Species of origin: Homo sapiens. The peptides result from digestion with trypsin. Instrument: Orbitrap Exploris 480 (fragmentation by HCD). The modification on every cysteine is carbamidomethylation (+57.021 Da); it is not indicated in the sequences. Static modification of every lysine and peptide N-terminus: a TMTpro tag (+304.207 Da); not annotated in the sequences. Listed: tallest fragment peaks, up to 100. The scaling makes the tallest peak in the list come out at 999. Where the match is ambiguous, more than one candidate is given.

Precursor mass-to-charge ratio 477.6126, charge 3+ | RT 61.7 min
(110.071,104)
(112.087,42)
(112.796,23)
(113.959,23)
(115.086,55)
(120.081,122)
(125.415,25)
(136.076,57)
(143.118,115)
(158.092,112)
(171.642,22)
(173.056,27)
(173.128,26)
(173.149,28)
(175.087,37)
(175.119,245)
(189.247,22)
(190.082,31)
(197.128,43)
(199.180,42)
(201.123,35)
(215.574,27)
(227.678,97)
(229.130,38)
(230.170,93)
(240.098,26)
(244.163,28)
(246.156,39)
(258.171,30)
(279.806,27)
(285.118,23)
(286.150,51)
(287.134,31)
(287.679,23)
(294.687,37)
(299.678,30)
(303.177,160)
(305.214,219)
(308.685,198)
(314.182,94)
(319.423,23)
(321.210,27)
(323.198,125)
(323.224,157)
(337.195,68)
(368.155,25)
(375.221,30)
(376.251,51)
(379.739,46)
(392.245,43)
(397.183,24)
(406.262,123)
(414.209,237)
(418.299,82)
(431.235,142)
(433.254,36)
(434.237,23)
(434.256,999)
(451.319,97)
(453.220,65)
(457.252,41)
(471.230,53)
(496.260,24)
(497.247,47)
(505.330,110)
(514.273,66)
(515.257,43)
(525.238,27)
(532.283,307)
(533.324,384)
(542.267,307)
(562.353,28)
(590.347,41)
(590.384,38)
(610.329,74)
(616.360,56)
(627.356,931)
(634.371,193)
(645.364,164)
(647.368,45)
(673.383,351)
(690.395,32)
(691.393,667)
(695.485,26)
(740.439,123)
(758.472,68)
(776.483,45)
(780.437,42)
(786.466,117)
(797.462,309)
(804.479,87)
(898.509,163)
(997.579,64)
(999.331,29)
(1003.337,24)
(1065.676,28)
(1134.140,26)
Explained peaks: 434.26 b1 | 627.36 y6 | 691.39 b4 | 533.32 b2 | 673.38 b4-18 | 797.46 y8 | 175.12 y1 | 414.21 y4-17 | 305.21 whole tag | 634.37 b3 | 898.51 y9 | 303.18 y3 | 431.24 y4 | 740.44 y7 | 406.26 a1 | 786.47 b5-18 | 158.09 y1-17 | 505.33 a2 | 314.18 y6(2+) | 804.48 b5 | 610.33 y6-17 | 514.27 y5 | 997.58 y10 | 616.36 b3-18 | 286.15 y3-17 | 497.25 y5-17 | 776.48 a5 | 197.13 internal-IT[Dehydrated] | 112.09 Imm-R-17 | 780.44 y8-17 | 246.16 y2 | 229.13 y2-17 | 201.12 internal-VT | 173.13 internal-VT-28 | 496.26 y5-18
Match: EVTGIIT[Dehydrated]QGAR
P(correct): 85%
Explained intensity: 64% | From protein: Lactadherin (MFGE8, Q08431) | Measured neutral mass: 1429.816 Da | Residues the ladder does not order: none